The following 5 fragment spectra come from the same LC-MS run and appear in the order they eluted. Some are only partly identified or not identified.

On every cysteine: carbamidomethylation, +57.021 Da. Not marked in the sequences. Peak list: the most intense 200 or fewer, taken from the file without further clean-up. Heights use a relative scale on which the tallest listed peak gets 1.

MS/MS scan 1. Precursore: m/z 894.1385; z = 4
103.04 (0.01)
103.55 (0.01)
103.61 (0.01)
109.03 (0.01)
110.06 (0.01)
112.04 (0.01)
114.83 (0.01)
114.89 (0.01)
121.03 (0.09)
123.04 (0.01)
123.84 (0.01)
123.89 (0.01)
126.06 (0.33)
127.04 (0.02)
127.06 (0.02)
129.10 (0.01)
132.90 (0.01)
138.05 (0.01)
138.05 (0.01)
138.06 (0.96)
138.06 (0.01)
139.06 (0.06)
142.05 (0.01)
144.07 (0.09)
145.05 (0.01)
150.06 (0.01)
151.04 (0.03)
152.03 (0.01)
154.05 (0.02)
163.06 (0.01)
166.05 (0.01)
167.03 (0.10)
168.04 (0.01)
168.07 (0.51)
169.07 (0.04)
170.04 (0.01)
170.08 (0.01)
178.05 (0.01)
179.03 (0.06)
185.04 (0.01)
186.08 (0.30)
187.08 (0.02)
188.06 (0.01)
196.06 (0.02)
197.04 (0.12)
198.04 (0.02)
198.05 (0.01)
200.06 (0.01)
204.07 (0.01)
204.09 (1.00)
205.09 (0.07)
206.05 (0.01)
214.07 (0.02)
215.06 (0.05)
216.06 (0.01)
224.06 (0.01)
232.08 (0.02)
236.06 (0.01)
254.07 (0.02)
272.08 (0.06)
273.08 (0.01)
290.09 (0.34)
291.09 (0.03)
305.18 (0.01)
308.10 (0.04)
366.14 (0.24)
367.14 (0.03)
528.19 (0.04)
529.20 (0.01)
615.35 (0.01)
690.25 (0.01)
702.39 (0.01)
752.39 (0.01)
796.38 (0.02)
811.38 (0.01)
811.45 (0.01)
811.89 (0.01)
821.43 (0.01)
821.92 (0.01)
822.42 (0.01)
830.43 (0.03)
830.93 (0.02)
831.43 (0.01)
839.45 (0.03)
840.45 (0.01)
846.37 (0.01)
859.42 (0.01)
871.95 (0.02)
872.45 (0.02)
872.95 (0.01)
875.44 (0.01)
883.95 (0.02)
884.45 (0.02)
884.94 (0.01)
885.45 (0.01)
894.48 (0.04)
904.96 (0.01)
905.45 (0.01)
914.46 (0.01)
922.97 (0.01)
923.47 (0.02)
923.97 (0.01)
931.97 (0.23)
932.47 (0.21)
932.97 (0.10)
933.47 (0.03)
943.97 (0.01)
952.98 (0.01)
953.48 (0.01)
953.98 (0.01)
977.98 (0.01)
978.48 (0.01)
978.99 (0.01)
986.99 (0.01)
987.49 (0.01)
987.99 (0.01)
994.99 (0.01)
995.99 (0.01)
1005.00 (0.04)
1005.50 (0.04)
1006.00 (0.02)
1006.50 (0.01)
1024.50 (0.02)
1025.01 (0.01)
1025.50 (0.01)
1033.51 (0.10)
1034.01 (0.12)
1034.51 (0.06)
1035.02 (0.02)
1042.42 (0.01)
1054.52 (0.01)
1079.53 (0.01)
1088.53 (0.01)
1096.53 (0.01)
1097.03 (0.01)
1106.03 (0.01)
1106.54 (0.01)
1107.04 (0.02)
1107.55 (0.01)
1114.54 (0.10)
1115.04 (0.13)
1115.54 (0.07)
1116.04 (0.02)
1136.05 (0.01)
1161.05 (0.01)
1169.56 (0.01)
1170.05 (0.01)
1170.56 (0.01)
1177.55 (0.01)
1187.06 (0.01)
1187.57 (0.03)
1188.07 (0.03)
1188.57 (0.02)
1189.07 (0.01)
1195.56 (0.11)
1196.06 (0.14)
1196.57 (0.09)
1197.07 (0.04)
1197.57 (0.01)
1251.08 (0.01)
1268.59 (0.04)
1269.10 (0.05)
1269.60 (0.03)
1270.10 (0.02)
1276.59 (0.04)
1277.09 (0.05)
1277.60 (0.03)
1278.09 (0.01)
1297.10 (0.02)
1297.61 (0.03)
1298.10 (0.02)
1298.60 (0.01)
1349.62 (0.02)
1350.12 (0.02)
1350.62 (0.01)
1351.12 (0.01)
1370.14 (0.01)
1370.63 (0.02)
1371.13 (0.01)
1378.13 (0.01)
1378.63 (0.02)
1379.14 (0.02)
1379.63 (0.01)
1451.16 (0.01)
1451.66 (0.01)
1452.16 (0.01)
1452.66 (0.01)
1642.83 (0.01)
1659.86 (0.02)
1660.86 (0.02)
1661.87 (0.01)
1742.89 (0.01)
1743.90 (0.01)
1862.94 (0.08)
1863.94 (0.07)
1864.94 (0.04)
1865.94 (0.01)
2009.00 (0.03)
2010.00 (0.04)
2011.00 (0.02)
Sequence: unassigned

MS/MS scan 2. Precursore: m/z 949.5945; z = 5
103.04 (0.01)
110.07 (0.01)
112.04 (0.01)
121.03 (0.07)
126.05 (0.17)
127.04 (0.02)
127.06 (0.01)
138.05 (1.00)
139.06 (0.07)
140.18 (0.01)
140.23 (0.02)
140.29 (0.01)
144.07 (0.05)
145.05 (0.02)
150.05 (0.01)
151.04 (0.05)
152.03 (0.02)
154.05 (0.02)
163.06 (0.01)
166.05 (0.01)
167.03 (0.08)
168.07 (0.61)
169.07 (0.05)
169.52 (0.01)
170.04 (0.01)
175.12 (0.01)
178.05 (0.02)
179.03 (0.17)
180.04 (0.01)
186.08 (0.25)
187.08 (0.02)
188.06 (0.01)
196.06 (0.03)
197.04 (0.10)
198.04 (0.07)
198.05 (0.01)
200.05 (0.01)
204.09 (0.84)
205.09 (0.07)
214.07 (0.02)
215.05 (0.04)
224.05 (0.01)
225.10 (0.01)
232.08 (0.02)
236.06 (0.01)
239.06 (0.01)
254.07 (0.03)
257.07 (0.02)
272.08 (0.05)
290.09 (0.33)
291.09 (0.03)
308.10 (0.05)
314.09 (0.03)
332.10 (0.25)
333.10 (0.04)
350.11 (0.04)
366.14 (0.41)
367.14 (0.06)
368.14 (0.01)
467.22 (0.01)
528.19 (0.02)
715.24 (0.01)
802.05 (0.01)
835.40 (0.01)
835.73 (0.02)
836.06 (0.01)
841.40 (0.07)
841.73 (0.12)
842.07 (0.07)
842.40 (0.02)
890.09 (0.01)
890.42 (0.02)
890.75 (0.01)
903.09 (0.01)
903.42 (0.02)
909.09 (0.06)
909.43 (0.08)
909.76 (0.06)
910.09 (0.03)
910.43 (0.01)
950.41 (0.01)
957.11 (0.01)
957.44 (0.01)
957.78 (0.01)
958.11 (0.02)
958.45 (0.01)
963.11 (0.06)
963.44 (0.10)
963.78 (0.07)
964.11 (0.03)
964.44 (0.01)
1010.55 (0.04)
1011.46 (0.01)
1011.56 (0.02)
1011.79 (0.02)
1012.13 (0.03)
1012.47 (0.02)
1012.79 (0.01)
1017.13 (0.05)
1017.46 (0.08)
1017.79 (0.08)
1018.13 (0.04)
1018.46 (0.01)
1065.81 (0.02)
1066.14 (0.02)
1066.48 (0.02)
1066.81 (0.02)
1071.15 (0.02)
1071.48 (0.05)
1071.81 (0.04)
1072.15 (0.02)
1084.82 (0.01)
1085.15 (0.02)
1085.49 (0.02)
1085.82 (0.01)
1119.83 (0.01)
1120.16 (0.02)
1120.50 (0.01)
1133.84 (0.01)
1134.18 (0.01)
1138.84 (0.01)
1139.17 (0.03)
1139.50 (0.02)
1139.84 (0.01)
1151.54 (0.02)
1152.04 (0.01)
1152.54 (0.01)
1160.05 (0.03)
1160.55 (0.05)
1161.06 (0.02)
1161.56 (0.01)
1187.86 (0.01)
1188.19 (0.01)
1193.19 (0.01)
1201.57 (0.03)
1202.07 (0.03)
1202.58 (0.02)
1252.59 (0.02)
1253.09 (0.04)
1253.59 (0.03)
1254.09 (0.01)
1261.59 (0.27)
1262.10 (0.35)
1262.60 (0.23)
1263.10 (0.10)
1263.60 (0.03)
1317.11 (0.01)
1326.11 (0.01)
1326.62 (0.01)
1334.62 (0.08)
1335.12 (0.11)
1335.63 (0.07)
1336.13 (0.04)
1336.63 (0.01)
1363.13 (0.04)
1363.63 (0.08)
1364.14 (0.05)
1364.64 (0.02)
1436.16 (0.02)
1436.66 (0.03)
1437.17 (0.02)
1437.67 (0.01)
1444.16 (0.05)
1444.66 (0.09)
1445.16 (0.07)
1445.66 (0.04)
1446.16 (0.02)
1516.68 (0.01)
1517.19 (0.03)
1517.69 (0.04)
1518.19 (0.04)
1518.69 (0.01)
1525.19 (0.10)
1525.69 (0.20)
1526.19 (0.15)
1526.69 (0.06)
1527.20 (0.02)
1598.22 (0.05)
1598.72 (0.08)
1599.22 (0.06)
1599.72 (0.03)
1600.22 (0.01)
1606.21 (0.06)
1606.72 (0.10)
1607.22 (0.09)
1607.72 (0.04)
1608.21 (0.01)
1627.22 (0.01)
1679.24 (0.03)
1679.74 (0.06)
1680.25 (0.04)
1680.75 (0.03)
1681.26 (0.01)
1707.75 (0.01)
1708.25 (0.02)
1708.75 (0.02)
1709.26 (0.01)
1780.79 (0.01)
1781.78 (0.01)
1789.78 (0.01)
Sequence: unidentified

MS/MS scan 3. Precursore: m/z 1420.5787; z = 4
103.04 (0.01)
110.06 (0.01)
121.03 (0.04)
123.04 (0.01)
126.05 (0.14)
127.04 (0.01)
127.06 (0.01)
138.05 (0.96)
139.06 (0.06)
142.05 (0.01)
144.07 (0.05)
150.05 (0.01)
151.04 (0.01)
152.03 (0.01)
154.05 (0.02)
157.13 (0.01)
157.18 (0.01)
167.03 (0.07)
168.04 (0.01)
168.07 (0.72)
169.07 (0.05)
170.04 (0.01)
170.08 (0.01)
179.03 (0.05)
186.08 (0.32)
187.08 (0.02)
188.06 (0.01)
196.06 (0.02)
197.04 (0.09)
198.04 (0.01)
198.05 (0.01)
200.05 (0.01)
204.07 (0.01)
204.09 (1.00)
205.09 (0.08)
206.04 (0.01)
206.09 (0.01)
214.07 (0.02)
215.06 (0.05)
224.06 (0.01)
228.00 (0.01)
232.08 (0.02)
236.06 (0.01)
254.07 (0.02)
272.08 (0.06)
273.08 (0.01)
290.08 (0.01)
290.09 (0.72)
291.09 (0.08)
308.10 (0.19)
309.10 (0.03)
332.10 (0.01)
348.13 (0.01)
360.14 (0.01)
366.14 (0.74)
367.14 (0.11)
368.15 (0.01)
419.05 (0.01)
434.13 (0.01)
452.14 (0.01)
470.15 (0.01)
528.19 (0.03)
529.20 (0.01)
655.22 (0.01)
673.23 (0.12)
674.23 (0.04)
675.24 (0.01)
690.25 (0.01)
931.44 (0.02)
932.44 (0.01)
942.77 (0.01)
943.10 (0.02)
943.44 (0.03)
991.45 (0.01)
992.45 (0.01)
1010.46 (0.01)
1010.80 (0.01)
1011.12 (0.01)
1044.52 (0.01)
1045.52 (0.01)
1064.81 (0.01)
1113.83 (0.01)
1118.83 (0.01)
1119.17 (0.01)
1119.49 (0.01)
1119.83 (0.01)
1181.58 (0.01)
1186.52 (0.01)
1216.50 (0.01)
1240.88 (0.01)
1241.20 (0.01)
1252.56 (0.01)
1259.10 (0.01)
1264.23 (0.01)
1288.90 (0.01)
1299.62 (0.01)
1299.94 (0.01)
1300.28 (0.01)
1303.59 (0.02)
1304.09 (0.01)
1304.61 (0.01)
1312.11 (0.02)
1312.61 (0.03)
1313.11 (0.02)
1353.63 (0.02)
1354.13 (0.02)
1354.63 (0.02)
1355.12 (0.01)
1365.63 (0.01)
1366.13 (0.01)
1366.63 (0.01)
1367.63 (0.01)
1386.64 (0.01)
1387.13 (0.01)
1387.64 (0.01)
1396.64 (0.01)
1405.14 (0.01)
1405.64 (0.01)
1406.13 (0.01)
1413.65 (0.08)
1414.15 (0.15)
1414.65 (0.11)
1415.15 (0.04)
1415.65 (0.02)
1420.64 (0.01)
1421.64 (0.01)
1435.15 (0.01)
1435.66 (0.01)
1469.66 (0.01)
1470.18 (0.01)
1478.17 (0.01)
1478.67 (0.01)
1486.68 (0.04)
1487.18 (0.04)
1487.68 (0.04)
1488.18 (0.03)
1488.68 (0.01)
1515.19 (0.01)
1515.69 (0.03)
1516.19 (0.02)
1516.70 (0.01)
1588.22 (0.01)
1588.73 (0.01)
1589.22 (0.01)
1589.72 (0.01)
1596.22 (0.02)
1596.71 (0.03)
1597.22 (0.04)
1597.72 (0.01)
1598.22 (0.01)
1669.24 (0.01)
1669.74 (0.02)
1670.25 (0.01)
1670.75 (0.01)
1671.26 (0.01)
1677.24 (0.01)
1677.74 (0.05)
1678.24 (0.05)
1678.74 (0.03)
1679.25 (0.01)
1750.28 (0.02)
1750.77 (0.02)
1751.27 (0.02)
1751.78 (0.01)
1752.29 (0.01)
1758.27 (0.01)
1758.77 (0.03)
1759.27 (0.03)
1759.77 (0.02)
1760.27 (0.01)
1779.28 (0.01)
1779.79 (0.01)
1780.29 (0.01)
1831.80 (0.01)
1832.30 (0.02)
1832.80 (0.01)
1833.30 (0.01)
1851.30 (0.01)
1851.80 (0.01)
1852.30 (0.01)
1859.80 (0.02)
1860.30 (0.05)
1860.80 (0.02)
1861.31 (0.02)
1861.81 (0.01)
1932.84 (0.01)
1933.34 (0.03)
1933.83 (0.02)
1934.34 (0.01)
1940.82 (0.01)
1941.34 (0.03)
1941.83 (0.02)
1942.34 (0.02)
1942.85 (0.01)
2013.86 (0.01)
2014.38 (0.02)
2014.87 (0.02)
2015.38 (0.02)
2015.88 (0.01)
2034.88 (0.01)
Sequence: no confident match

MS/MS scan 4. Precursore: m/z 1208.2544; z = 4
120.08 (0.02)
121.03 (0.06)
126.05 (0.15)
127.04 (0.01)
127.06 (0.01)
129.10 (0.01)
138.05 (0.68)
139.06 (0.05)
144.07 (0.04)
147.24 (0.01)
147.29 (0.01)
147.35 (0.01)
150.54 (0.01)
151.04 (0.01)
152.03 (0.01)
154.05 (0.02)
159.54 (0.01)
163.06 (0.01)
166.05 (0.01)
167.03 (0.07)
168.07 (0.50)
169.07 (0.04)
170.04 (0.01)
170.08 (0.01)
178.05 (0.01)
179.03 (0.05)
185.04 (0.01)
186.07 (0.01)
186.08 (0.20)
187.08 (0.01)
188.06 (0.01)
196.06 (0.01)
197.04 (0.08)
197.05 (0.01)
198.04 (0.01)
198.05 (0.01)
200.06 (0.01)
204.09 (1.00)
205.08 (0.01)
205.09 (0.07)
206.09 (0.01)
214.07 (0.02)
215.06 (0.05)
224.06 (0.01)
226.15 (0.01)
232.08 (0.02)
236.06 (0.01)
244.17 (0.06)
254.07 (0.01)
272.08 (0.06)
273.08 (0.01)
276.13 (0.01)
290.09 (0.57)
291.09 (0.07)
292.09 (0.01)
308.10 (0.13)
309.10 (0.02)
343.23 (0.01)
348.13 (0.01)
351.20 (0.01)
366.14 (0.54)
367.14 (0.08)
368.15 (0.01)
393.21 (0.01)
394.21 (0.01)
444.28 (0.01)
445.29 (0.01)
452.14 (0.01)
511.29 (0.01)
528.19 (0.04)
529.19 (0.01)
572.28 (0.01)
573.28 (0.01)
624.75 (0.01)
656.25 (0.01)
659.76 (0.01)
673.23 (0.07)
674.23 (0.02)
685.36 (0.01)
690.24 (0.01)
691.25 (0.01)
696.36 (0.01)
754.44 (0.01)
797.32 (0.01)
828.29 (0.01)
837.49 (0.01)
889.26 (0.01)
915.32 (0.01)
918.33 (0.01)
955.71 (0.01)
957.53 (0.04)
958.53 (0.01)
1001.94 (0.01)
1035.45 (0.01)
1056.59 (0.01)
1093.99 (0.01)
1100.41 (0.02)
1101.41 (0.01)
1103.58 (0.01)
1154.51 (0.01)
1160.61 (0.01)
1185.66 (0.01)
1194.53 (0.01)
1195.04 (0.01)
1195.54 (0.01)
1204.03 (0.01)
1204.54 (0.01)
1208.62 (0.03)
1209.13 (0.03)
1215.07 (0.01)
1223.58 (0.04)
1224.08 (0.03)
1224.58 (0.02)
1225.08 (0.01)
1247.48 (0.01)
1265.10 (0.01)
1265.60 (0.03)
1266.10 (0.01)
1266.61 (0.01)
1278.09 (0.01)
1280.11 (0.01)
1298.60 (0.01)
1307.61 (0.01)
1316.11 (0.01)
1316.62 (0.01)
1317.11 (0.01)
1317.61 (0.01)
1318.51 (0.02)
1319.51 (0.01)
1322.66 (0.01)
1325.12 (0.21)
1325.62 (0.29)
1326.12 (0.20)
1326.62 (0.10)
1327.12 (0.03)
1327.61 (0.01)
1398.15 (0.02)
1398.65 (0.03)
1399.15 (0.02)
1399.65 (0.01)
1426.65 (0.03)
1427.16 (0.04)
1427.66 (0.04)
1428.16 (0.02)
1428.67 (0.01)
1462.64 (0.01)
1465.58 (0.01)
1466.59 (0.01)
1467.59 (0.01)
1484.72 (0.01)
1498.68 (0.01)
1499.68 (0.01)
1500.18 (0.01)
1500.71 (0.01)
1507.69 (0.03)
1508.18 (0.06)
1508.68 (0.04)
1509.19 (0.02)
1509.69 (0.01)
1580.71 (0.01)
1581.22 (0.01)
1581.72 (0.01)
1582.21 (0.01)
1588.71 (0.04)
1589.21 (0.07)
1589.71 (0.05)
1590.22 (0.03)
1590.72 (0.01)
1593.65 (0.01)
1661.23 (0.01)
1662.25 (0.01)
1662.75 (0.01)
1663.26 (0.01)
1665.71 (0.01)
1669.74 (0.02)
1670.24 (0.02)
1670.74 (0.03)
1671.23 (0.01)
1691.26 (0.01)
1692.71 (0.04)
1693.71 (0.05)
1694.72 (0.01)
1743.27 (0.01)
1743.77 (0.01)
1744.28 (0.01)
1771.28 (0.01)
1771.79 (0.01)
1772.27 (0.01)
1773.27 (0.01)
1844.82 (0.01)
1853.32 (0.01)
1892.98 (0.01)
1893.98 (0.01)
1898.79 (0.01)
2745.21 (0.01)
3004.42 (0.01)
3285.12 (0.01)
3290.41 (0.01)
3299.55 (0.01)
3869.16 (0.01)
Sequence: GVDSCHGDSGGAFAFQVPN[+2382.8202]VTVPK selected as M+1
Confidence: 0.90
Alternatives: n/a
Assignments:
oxonium HexNAc	204.09
oxonium HexNAc fragment	138.05
oxonium NeuGc-H2O	290.09
oxonium HexHexNAc	366.14
oxonium HexNAc-2H2O	168.07
Y1++ isotope	1325.62
Y1++	1325.12
oxonium HexNAc-H2O	186.08
Y1++ 2nd isotope	1326.12
oxonium NeuGc	308.10
Y1++ 3rd isotope	1326.62
oxonium HexHexNAc isotope	367.14
oxonium HexNAc isotope	205.09
Y4++ isotope	1589.21
oxonium NeuGc-H2O isotope	291.09
y2+	244.17
Y3++ isotope	1508.18
oxonium HexNAc fragment isotope	139.06
Y4++ 2nd isotope	1589.71
b17+ isotope	1693.71
Y2++ isotope	1427.16
Y3++ 2nd isotope	1508.68
oxonium HexNAc fragment	144.07
Y0++	1223.58
oxonium Hex2HexNAc	528.19
Y2++ 2nd isotope	1427.66
oxonium HexNAc-2H2O isotope	169.07
b17+	1692.71
Y4++	1588.71
Y1+Fuc++ isotope	1398.65
Y2++	1426.65
Y0++ isotope	1224.08
Y3++	1507.69
Y4++ 3rd isotope	1590.22
Y5++ 2nd isotope	1670.74
Y5++ isotope	1670.24
Y0++ 2nd isotope	1224.58
Y2++ 3rd isotope	1428.16
Y1+Fuc++	1398.15
Y3++ 3rd isotope	1509.19
Y1+Fuc++ 2nd isotope	1399.15
imm F	120.08
b14+	1318.51
oxonium NeuGc isotope	309.10
b12+	1100.41
Y5++	1669.74
y4+	444.28
b14+ isotope	1319.51
b13+	1247.48
b17+ 2nd isotope	1694.72
oxonium HexNAc-H2O isotope	187.08
b16++	797.32
oxonium HexHexNAc 2nd isotope	368.15
y3+	343.23
Y0++ 3rd isotope	1225.08
oxonium HexNAc 2nd isotope	206.09
b7-H2O++	348.13
b16+	1593.65
b15+	1465.58
b8+	828.29
oxonium Hex2HexNAc isotope	529.19
y2-H2O+	226.15
b15+ isotope	1466.59
b15+ 2nd isotope	1467.59
b12+ isotope	1101.41
oxonium NeuGc-H2O 2nd isotope	292.09
y1-H2O+	129.10
y4+ isotope	445.29
Y1+Fuc++ 3rd isotope	1399.65
PNVTV internal	511.29
FQ internal	276.13

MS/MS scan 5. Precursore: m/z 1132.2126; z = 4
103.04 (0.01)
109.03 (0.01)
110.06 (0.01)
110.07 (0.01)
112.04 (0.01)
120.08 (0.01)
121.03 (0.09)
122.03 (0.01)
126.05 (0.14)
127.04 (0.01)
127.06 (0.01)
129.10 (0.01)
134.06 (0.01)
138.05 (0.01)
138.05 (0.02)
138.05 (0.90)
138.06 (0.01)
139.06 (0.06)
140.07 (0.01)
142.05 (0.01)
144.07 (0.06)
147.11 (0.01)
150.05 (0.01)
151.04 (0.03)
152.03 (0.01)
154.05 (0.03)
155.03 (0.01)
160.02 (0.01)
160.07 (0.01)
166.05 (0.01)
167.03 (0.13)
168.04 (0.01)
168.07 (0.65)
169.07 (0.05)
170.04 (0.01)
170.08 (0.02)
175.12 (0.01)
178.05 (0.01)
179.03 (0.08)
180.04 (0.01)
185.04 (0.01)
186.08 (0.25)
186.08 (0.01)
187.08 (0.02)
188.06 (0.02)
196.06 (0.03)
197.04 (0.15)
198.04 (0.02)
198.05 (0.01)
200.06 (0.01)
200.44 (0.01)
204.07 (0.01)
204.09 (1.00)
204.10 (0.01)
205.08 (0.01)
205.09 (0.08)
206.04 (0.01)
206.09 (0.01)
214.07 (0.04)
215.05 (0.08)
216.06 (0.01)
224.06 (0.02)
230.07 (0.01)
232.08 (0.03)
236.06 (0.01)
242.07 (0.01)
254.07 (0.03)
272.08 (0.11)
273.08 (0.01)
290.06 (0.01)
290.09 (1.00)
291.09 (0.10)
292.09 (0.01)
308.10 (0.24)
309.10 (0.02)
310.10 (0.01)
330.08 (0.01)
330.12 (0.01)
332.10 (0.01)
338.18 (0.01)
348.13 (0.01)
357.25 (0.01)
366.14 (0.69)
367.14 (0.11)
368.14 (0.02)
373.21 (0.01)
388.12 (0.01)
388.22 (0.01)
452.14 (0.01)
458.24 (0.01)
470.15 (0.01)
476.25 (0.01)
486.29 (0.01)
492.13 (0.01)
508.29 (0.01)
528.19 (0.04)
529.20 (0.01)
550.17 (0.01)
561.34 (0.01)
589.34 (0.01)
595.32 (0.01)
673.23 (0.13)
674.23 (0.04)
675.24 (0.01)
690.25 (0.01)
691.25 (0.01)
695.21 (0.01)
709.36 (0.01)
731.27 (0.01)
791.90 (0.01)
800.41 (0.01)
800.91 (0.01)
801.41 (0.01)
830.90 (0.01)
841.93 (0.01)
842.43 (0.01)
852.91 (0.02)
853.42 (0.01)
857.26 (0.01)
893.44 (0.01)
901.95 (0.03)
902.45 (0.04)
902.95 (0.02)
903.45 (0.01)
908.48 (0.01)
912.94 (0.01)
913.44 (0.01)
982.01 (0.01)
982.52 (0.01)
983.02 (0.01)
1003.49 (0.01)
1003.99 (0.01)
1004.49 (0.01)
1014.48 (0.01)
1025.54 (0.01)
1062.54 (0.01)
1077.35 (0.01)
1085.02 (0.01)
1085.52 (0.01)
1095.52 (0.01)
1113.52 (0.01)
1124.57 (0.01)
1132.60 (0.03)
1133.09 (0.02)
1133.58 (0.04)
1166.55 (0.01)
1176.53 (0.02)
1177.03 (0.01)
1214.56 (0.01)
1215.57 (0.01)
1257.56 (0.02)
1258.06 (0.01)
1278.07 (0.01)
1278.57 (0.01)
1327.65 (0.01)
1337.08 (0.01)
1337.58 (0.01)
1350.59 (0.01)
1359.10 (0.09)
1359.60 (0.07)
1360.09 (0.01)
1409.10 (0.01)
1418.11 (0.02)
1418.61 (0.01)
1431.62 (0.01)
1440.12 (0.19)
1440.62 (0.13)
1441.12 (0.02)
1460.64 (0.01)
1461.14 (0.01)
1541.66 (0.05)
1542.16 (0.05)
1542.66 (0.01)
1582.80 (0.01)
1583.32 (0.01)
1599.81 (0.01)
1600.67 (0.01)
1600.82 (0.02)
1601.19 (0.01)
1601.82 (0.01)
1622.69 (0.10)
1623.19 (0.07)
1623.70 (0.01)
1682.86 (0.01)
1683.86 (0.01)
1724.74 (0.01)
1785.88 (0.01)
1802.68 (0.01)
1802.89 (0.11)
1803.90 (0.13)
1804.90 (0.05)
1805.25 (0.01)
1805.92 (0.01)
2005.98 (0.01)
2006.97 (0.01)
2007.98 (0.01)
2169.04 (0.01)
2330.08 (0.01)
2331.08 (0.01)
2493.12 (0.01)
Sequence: no peptide assigned

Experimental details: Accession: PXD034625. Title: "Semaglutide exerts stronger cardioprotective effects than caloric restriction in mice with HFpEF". The origin of the sample is Mus musculus. Aged female mice were fed a high-fat diet with angiotensin II infusion to model HFpEF, then treated with semaglutide, vehicle or pair feeding, and compared with chow controls. Left ventricle and plasma proteomes were measured. Experimental condition: material: blood plasma. Proteins were digested with trypsin. The fragments were produced by HCD.